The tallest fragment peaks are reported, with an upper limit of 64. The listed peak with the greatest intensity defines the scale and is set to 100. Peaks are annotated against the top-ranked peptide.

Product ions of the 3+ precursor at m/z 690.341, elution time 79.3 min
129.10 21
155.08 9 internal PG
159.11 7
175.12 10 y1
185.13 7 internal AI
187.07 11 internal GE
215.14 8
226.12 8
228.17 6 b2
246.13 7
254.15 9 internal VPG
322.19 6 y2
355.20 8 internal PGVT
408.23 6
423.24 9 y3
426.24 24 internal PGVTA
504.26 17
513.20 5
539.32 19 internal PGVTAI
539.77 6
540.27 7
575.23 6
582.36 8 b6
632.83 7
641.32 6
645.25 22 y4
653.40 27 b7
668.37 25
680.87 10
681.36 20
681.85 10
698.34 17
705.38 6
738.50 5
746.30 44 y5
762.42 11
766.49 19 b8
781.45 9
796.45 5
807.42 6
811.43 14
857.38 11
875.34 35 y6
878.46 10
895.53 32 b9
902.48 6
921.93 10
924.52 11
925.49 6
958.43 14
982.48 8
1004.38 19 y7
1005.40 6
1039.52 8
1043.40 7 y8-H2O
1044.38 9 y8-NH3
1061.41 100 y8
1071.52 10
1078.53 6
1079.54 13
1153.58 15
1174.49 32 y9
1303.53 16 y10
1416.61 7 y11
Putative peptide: KVPGVTAIELGEETC[Cysteinyl]TFR [probable, 90%]
Mods: cysteinylation on C15 | Theoretical neutral mass: 2067.9969 Da | Bond coverage: 13 of 17 | Protein: RNA-binding protein FXR2 (FXR2, P51116) | Residues: 256-273 | Taxon: Homo sapiens | Residues whose order the peaks leave open: K1-V2, P3-T6

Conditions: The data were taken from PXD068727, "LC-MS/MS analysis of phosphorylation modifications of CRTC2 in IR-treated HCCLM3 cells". Organism(s): Homo sapiens. Sample details: strain: HCCLM3; material: cells; treatment: ionizing irradiation; extract: CRTC2 pull-down, tryptic digest. Proteolysis was carried out with trypsin. Precursors were fragmented using HCD; instrument: Orbitrap Eclipse.